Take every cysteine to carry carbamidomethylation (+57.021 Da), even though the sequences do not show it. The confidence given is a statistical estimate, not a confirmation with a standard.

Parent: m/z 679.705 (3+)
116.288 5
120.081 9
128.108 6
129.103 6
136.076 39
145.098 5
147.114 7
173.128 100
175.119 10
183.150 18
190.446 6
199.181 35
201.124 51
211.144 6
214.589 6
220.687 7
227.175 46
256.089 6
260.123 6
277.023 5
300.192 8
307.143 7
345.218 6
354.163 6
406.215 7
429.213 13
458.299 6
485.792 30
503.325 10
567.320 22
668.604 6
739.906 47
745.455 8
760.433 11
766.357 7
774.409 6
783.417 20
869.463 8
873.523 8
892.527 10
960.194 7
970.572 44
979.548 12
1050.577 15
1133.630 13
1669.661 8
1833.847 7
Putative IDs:
- SLVTASPLW(diox)ASFLESLKR	good
Modified residues: dioxidation on W9; Share of listed intensity explained: 47%; Bonds covered: 9 of 17; Protein match: Protein ecdysoneless homolog (Ecd, Q9CS74); Residues: 325-342; Stretches of unproven order: S1-L2, T4-A5, P7-A10, L13-E14, S15-K17
Labelled peaks: 120.081 (Imm-F) | 173.128 (a(2)) | 175.119 (y(1)) | 183.150 (internal PL-CO) | 201.124 (b(2)) | 211.144 (internal PL) | 260.123 (internal TAS) | 300.192 (b(3)) | 429.213 (internal PLW(diox)) | 503.325 (y(4)) | 739.906 (y(12)++) | 745.455 (y(6)) | 774.409 (y(13)-H2O++) | 783.417 (y(13)++) | 869.463 (y(15)++) | 892.527 (y(7)) | 979.548 (y(8))

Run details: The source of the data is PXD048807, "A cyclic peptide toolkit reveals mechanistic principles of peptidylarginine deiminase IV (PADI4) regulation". The sample derives from Mus musculus. Sample conditions: strain: E14 mouse embryonic stem cells; material: cell lysate; genotype: stable expression of human PADI4; extract: cyclic peptide pull-down. Proteolytic enzyme: trypsin. Run on Q Exactive, fragmented with HCD.